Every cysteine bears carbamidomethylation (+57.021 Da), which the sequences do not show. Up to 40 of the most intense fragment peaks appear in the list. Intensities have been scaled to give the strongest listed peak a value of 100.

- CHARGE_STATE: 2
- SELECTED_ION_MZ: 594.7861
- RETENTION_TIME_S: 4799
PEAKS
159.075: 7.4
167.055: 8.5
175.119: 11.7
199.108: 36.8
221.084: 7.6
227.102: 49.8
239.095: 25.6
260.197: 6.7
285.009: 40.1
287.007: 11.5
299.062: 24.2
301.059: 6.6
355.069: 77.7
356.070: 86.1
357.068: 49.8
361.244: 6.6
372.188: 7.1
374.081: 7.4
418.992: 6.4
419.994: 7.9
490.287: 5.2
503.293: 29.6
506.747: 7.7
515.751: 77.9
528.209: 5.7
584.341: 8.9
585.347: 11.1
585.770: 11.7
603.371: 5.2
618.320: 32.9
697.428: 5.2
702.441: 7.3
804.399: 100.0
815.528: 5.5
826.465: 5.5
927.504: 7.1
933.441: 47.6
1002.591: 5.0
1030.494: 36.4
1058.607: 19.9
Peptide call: GTPEWDSLQR
Probability: 99%
Modified residues: none
Explained intensity: 39%
From protein: NYN domain-containing protein (aq_200, O66579)
Position in protein: 58-67
Precursor neutral mass: 1187.558 Da
Order not fixed by the main ion series: G1-T2, S7-Q9
Explained peaks:
804.40  y(6)
515.75  y(8) 2+
933.44  y(7)
1030.49  y(8)
618.32  y(5)
503.29  y(4)
175.12  y(1)
506.75  y(8)-H2O 2+
159.08  b(2)
528.21  internal-PEWD

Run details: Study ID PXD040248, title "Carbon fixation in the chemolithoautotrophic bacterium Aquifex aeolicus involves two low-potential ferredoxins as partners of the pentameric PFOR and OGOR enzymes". Derived from Aquifex aeolicus. The protease used was trypsin. Instrument: Q Exactive, HCD.